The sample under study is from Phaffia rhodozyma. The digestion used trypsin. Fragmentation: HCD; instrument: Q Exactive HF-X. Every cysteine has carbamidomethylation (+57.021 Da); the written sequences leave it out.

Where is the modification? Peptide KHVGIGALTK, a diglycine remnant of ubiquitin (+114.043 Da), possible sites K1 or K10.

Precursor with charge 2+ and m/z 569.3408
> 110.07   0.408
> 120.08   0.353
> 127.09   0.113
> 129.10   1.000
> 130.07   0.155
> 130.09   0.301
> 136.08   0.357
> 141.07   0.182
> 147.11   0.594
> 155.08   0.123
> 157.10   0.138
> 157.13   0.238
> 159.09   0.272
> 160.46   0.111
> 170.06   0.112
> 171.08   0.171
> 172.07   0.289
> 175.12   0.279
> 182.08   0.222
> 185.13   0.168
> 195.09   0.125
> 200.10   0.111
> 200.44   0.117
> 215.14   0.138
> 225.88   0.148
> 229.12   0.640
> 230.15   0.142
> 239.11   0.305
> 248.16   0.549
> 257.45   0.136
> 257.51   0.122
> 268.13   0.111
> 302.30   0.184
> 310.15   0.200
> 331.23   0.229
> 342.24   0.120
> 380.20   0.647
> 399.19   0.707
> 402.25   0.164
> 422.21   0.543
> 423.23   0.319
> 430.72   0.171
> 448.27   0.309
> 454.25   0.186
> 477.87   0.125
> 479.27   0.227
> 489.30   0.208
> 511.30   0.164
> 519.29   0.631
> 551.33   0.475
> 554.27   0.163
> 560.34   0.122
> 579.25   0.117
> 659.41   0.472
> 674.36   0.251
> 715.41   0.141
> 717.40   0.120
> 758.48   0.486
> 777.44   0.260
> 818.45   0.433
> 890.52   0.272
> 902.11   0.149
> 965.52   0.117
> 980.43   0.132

K1 is the modified position, so the peptide reads K(gg)HVGIGALTK. Fits K1, not K10: y1 at 147.11, y2 at 248.16 and b2 at 380.20.

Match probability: 0.99
Assigned peaks: 110.07 (immonium H); 129.10 (y1-H2O); 130.09 (y1-NH3); 147.11 (y1); 230.15 (y2-H2O); 248.16 (y2); 380.20 (b2); 448.27 (y9 2+); 479.27 (b3); 489.30 (y5); 560.34 (prec-H2O 2+); 659.41 (y7); 758.48 (y8); 777.44 (b7); 890.52 (b8)